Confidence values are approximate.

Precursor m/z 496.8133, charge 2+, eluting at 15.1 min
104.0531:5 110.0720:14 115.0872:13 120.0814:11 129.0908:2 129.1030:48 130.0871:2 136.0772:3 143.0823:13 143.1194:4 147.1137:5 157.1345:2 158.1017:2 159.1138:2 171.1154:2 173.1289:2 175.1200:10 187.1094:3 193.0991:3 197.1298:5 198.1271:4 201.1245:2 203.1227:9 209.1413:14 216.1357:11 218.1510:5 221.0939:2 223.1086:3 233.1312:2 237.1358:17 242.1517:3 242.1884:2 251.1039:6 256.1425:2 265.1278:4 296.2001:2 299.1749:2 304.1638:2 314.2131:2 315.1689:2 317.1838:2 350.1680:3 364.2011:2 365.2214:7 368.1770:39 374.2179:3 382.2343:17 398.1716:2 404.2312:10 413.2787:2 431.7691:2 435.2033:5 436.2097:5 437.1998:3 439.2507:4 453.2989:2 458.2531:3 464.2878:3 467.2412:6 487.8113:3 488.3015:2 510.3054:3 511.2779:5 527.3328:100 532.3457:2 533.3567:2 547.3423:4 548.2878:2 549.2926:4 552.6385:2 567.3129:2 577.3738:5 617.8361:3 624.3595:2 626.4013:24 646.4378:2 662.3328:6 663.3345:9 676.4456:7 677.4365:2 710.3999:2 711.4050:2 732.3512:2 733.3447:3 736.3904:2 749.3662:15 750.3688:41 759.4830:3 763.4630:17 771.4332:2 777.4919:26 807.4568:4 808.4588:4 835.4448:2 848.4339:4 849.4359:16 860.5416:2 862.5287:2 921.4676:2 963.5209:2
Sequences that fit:
- SKTVLVFAK [90%]
Modifications: none | Theoretical neutral mass: 991.6066 Da | Precursor error: +5.5 ppm | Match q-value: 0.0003 | Source protein: Large ribosomal subunit protein uL1 (rplA, A0A8S0X3I8) | Neutral mass: 991.612 Da
Peak identities:
147.1137  y1
218.1510  y2
365.2214  y3
464.2878  y4
577.3738  y5
676.4456  y6
777.4919  y7
453.2989  y8 2+
216.1357  b2
317.1838  b3
129.1030  y1-H2O
130.0871  y1-NH3
201.1245  y2-NH3
759.4830  y7-H2O
198.1271  b2-H2O
299.1749  b3-H2O
487.8113  precursor-H2O 2+
488.3015  precursor-NH3 2+
120.0814  immonium F
Likely also present: AAVSNLMER/2 at m/z 495.76, with b2 143.0823, y1 175.1200, b3 242.1517, y2 304.1638, y3 435.2033, y4 548.2878, y5 662.3328, y6 749.3662, y7 848.4339

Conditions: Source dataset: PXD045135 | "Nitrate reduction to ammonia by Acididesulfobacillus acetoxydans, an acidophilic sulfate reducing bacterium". The sample was sourced from Acididesulfobacillus acetoxydans. For digestion, trypsin was used. Acquisition: HCD on Orbitrap Exploris 480.